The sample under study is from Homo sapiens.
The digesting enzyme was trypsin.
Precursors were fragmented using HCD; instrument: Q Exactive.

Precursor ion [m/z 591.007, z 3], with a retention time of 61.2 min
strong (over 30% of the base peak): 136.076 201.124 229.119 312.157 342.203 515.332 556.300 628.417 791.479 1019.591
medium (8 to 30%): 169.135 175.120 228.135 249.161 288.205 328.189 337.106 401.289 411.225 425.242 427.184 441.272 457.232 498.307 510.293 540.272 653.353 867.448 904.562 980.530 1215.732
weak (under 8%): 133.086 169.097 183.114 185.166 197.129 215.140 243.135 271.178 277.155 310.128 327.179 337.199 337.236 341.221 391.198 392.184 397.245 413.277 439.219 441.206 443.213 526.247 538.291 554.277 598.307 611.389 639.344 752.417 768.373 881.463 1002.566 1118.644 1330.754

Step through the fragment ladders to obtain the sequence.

From precursor m/z 591.007 and charge 3+, the neutral mass comes to 1769.999 Da.

We read the y series from the C-terminus, starting from water plus a proton (19.018):
y1 175.120: +156.102 = R
y2 288.205: +113.085 = L/I
y3 401.289: +113.084 = L/I
y4 515.332: +114.043 = N
y5 628.417: +113.085 = L/I
y6 791.479: +163.062 = Y
y7 904.562: +113.083 = L/I
y8 1019.591: +115.029 = D
From the last y ion to the whole peptide (MH+): 751.42 = an open gap

b ladder, starting at 1.007 for a proton, read from the N-terminus:
b2 229.119: +228.112 = a gap that could be D + L/I, or E + V, or M + P
b3 342.203: +113.084 = L/I
b4 441.272: +99.069 = V
b5 556.300: +115.028 = D
b6 653.353: +97.053 = P
b7 752.417: +99.064 = V
b8 867.448: +115.031 = D
b9 980.530: +113.082 = L/I

Result: <gap 228.112>LVDPVDLYLNLLR, incomplete where a mass is shown. L stands for leucine or isoleucine, which have the same mass.

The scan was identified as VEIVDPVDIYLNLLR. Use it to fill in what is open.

VE accounts for the 228.112 gap (calc. 228.111).
The whole peptide comes to 1769.993 Da, against 1769.999 measured.

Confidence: 99%
Interpreted peaks: [(136.08, "Y immonium"), (169.14, "internal-PV-CO"), (175.12, "y1"), (197.13, "internal-PV"), (201.12, "a2"), (215.14, "internal-EI-CO"), (228.14, "internal-LN"), (229.12, "b2"), (243.14, "internal-EI"), (249.16, "internal-IY-CO"), (271.18, "y2-NH3"), (277.16, "internal-IY"), (288.21, "y2"), (312.16, "internal-VDP"), (328.19, "internal-IVD"), (341.22, "internal-LNL"), (342.20, "b3"), (391.20, "internal-YLN"), (392.18, "internal-DIY"), (401.29, "y3"), (411.23, "internal-VDPV"), (413.28, "a4"), (425.24, "internal-IVDP"), (427.18, "internal-DPVD"), (441.27, "b4"), (457.23, "internal-EIVD"), (498.31, "y4-NH3"), (515.33, "y4"), (538.29, "b5-H2O"), (556.30, "b5"), (611.39, "y5-NH3"), (628.42, "y5"), (653.35, "b6"), (752.42, "b7"), (791.48, "y6"), (867.45, "b8"), (904.56, "y7"), (980.53, "b9"), (1002.57, "y8-NH3"), (1019.59, "y8")]